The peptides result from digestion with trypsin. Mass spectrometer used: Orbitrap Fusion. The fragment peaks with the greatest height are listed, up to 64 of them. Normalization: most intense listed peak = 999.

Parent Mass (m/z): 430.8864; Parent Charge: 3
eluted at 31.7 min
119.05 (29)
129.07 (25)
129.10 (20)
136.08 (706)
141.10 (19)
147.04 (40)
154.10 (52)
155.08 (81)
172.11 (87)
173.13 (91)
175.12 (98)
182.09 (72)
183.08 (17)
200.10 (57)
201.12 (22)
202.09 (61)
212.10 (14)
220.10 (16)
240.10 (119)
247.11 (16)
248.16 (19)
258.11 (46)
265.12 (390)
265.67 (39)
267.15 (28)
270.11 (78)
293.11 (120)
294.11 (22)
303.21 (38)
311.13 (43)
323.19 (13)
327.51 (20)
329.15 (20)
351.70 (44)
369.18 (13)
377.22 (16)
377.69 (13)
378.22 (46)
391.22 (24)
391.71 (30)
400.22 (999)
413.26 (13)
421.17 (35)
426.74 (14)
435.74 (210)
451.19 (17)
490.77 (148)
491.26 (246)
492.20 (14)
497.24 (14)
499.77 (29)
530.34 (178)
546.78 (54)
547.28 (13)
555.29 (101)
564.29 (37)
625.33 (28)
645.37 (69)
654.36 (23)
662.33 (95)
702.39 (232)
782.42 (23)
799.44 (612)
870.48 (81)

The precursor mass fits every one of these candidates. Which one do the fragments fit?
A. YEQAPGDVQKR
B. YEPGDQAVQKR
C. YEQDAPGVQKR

Best fit: A

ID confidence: 99%
Fragment matches: {"136.08": "Imm-Y", "155.08": "internal PG", "172.11": "internal QA-CO", "175.12": "y1", "200.10": "internal QA", "240.10": "internal EQ-H2O", "258.11": "internal EQ", "265.12": "a2", "265.67": "y4^2+", "270.11": "internal PGD", "293.11": "b2", "303.21": "y2", "311.13": "internal EQA-H2O", "323.19": "y5^2+", "329.15": "internal EQA", "351.70": "y6^2+", "369.18": "internal PGDV", "391.22": "y7-H2O^2+", "391.71": "y7-NH3^2+", "400.22": "y7^2+", "421.17": "b3", "426.74": "y8-H2O^2+", "435.74": "y8^2+", "490.77": "y9-H2O^2+", "491.26": "y9-NH3^2+", "492.20": "b4", "497.24": "internal PGDVQ", "499.77": "y9^2+", "530.34": "y4", "555.29": "y10-H2O^2+", "564.29": "y10^2+", "625.33": "internal PGDVQK", "645.37": "y5", "702.39": "y6", "782.42": "y7-NH3", "799.44": "y7", "870.48": "y8"}